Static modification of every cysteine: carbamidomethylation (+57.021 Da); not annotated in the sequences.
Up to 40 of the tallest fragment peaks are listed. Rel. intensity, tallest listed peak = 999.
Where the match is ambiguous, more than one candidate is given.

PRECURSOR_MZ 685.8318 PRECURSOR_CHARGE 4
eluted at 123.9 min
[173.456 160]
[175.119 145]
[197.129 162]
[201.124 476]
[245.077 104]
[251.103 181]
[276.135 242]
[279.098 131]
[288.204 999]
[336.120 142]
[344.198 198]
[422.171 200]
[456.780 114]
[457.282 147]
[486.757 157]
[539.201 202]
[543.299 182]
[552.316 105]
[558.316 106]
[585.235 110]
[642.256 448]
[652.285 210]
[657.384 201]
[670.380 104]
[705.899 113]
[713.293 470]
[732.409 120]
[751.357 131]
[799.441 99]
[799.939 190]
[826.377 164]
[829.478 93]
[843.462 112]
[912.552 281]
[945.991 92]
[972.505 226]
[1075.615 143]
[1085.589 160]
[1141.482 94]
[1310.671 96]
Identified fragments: 422.171 y3 +CDK | 585.235 y4 +Y | 642.256 y5 +G | 713.293 y6 +A | 826.377 y7 +L | 1141.482 y10 +DEA | 558.316 b5 | 657.384 b6 +V | 843.462 b7 +W | 972.505 b8 +E | 486.757 b8^2+ | 1085.589 b9 +I | 543.299 b9^2+
Best hit: GLHHLVWEIVDNSVDEALAGYCDK
How sure: 90%
Modified residues: only the fixed ones; Chemical formula: C121H182N32O39S; Calculated mass: 2739.2963 Da; Bonds covered: 11 of 23; Protein: DNA gyrase subunit B (gyrB, D5RE78); Position in protein: 36-59; Neutral mass: 2739.298 Da

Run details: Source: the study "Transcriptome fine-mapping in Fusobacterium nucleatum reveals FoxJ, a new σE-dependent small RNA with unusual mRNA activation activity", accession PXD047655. organism=Fusobacterium nucleatum subsp. nucleatum ATCC 23726. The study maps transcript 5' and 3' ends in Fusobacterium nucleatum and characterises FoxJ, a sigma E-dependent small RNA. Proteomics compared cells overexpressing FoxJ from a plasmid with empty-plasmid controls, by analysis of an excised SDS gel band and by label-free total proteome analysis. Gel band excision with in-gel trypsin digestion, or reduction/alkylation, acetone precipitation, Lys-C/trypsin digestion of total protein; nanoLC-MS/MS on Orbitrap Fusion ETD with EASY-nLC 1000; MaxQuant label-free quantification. The sample: strain: ATCC 23726; material: cells; genome: NZ_CP028109.1. Digestion protease: trypsin. The instrument was Orbitrap Fusion, and the fragmentation method was HCD.